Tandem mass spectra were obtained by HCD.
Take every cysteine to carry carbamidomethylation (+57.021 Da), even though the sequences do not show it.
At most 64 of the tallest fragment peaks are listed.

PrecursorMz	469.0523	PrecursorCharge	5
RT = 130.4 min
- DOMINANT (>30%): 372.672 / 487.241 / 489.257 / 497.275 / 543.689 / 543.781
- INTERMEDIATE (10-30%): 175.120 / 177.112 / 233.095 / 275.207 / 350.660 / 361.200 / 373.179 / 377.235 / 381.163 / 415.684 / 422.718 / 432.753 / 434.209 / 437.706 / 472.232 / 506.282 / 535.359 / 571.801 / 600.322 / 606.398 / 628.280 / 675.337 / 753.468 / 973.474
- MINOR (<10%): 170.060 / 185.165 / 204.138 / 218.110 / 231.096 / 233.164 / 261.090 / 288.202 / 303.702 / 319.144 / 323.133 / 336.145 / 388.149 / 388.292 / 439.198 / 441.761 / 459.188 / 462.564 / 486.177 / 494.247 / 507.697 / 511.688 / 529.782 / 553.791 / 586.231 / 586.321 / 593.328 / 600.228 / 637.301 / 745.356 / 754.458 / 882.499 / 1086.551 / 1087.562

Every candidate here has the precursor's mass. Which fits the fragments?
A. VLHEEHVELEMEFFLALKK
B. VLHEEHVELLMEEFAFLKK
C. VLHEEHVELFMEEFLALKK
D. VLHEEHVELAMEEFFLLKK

B

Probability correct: 99%
Labelled peaks:
- 185.165: a2
- 233.095: internal ME-CO
- 261.090: internal ME
- 275.207: y2
- 303.702: y5^2
- 373.179: b6^2
- 377.235: y6^2
- 388.292: y3
- 422.718: b7^2
- 432.753: y7-H2O^2
- 441.761: y7^2
- 487.241: b8^2
- 497.275: y8-H2O^2
- 506.282: y8^2
- 535.359: y4
- 543.781: b9^2
- 571.801: y9^2
- 600.322: b10^2
- 606.398: y5
- 745.356: b6
- 753.468: y6
- 882.499: y7
- 973.474: b8
- 1086.551: b9
- 1087.562: b9 iso1